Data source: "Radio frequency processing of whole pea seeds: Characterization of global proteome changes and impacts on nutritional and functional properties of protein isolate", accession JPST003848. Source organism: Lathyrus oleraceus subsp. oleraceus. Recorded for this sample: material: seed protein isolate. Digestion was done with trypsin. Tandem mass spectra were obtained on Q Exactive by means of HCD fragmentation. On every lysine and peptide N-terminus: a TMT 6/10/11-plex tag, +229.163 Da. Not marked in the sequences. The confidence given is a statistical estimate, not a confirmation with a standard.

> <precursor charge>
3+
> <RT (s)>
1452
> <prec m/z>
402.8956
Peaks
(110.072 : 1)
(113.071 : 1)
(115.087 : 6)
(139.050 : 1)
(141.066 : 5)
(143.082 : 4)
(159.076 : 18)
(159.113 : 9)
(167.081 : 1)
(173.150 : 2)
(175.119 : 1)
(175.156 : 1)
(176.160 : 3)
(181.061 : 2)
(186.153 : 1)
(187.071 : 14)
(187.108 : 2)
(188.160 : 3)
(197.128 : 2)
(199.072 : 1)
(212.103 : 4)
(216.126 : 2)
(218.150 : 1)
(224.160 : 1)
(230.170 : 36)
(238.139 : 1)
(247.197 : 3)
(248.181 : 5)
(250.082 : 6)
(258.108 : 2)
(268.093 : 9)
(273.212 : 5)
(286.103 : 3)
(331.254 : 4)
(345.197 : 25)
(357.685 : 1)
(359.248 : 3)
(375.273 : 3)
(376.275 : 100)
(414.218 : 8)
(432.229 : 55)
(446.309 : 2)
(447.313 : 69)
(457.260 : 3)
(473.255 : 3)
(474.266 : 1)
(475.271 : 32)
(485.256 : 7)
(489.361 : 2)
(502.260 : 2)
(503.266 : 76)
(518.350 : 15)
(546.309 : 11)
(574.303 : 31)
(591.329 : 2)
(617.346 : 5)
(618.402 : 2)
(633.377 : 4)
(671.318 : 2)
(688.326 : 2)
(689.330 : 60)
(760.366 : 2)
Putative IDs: {"DSAADAAK": "very high, 99%"}
Calculated monoisotopic mass: 1205.6658 Da | Share of listed intensity explained: 85% | Bonds covered: 7 of 7 | Species: Pisum sativum
Peak assignments: 115.09 [internal AA-CO]; 141.07 [internal SA-H2O]; 143.08 [internal AA]; 159.08 [internal SA]; 187.07 [internal AD]; 224.16 [y2++]; 230.17 [intact tag]; 258.11 [internal AAD]; 345.20 [b1]; 359.25 [y1-NH3]; 376.28 [y1]; 414.22 [b2-H2O]; 432.23 [b2]; 447.31 [y2]; 475.27 [a3]; 485.26 [b3-H2O]; 503.27 [b3]; 518.35 [y3]; 546.31 [a4]; 574.30 [b4]; 633.38 [y4]; 671.32 [b5-H2O]; 689.33 [b5]; 760.37 [b6]